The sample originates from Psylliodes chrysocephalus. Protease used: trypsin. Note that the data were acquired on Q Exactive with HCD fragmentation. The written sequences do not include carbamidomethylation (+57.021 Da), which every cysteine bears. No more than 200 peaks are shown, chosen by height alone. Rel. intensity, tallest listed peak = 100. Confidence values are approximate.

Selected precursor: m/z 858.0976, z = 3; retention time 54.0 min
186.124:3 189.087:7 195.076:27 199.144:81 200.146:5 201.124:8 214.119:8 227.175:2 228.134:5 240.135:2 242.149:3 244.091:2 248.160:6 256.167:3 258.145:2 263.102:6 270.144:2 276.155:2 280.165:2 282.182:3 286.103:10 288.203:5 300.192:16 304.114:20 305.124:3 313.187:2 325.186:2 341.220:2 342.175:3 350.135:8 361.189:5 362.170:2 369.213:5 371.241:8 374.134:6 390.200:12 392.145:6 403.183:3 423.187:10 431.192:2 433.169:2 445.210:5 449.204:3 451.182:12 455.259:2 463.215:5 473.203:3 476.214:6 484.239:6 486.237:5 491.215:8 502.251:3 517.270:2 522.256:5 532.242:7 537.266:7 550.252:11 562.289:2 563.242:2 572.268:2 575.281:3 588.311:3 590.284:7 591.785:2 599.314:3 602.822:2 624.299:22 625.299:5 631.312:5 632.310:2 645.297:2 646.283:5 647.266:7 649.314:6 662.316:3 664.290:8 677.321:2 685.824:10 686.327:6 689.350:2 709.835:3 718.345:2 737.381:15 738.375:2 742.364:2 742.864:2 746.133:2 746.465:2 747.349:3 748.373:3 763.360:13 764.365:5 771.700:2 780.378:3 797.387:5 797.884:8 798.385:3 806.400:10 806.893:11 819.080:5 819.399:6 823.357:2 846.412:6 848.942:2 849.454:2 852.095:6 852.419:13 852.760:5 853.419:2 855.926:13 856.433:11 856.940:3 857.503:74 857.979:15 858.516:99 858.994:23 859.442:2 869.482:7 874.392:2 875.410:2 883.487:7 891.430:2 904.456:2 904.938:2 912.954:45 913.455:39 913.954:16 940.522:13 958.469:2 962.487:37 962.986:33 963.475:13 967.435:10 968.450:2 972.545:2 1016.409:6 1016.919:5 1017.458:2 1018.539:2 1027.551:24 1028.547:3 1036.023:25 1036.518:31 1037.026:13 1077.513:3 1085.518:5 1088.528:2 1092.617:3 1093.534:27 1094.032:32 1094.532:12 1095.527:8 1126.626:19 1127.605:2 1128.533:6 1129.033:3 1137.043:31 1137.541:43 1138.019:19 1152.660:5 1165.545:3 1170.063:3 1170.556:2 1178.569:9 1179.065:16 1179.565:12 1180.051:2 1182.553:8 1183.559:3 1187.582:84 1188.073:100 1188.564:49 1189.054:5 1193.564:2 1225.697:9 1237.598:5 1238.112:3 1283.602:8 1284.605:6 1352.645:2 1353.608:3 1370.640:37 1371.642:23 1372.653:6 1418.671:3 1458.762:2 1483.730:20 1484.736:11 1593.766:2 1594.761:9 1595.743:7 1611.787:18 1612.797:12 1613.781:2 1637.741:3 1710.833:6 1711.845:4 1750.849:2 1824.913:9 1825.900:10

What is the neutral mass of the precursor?
The neutral mass is 2571.271 Da, from (m/z − 1.00728) × 3.

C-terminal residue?
The residue is lysine (K).

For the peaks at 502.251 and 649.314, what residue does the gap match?
Observed 147.063, residue mass 147.068, matched to phenylalanine (F).

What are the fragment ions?
276.155 → y2
390.200 → y3
537.266 → y4
624.299 → y5
737.381 → y6
852.419 → y7
967.435 → y8
1182.553 → y10
591.785 → y10(2+)
1283.602 → y11
1370.640 → y12
685.824 → y12(2+)
1483.730 → y13
742.364 → y13(2+)
1611.787 → y14
806.400 → y14(2+)
1710.833 → y15
855.926 → y15(2+)
1824.913 → y16
912.954 → y16(2+)
962.487 → y17(2+)
1036.023 → y18(2+)
1093.534 → y19(2+)
1137.043 → y20(2+)
1187.582 → y21(2+)
199.144 → b2
300.192 → b3
502.251 → b5
649.314 → b6
258.145 → y2-H2O
1077.513 → y9-H2O
1165.545 → y10-NH3
1352.645 → y12-H2O
1353.608 → y12-NH3
677.321 → y12-NH3(2+)
1593.766 → y14-H2O
1594.761 → y14-NH3
797.387 → y14-H2O(2+)
797.884 → y14-NH3(2+)
1128.533 → y20-NH3(2+)
1178.569 → y21-H2O(2+)
1179.065 → y21-NH3(2+)
282.182 → b3-H2O
369.213 → b4-H2O
484.239 → b5-H2O
631.312 → b6-H2O
852.095 → precursor-H2O(3+)
186.124 → int(VN-CO)
189.087 → int(TS)
201.124 → int(VT)
214.119 → int(VN)
228.134 → int(VQ)
242.149 → int(QI)
244.091 → int(NE)
263.102 → int(DF)
286.103 → int(TSD-H2O)
304.114 → int(TSD)
313.187 → int(VNV)
341.220 → int(VQI)
342.175 → int(NVQ)
350.135 → int(SDF)
361.189 → int(FVN)
362.170 → int(DFV)
403.183 → int(VTSD)
449.204 → int(SDFV)
451.182 → int(TSDF)
455.259 → int(NVQI)
476.214 → int(DFVN)
200.146 → b2+i
625.299 → y5+i
632.310 → b6-H2O+i
686.327 → y12(2+)+i
742.864 → y13(2+)+i
798.385 → y14-NH3(2+)+i
853.419 → y7+i
856.433 → y15(2+)+i
856.940 → y15(2+)+2i
913.455 → y16(2+)+i
913.954 → y16(2+)+2i
962.986 → y17(2+)+i
1036.518 → y18(2+)+i
1037.026 → y18(2+)+2i
1094.032 → y19(2+)+i
1094.532 → y19(2+)+2i
1129.033 → y20-NH3(2+)+i
1137.541 → y20(2+)+i
1179.565 → y21-NH3(2+)+i
1183.559 → y10+i
1188.073 → y21(2+)+i
1188.564 → y21(2+)+2i
1284.605 → y11+i
1371.642 → y12+i
1372.653 → y12+2i
1484.736 → y13+i
1612.797 → y14+i
1711.845 → y15+i

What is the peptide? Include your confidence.
- VVTSDFVNVQISTSKDDISFNEK	high

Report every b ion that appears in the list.
b2, b3, b5 and b6.

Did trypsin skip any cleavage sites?
missed=1; after K15.